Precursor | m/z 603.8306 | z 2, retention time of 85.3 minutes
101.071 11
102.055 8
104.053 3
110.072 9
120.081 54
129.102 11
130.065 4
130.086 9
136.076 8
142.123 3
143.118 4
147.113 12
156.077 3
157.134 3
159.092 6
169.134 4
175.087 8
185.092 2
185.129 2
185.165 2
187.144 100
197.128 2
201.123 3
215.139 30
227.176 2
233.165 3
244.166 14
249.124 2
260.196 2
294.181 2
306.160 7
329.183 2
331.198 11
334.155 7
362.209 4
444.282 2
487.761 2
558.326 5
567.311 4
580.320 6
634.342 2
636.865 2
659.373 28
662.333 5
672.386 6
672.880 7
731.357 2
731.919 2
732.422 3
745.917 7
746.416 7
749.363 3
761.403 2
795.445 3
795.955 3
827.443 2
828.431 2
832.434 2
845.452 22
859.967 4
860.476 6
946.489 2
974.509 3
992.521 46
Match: TIFWTNLSPK (99%)
Mods: none
Chemical formula: C58H87N13O15
Share of listed intensity explained: 71%
Cleavages seen: 8 of 9
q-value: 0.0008
From protein: Superoxide dismutase [Mn], mitochondrial (Sod2, P09671)
Peptide ends: one end was not made by the enzyme
Order not shown by the fragments: T1-I2
Labelled peaks:
y1 147.11
y2 244.17
y3 331.20
y4 444.28
y5 558.33
y6 659.37
y7 845.45
y8 992.52
b2 215.14
b3 362.21
y1-H2O 129.10
y1-NH3 130.09
y7-H2O 827.44
y7-NH3 828.43
y8-H2O 974.51
y8-H2O++ 487.76
b2-H2O 197.13
a2 187.14
int(SP) 185.09
int(LS) 201.12
int(FW-CO) 306.16
int(TNL) 329.18
int(FW) 334.16
immonium F 120.08
immonium W 159.09

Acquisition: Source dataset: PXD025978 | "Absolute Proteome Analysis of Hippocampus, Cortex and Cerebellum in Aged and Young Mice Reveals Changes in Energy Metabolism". The origin of the sample is Mus musculus. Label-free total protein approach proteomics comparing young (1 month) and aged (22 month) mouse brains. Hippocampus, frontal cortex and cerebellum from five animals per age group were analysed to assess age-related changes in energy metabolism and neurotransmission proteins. The sample: strain: C57BL/10J; extract: SDS lysate, MED FASP LysC and trypsin digest. The proteins had been digested by trypsin. MS2 spectra: HCD, acquired on Q Exactive HF.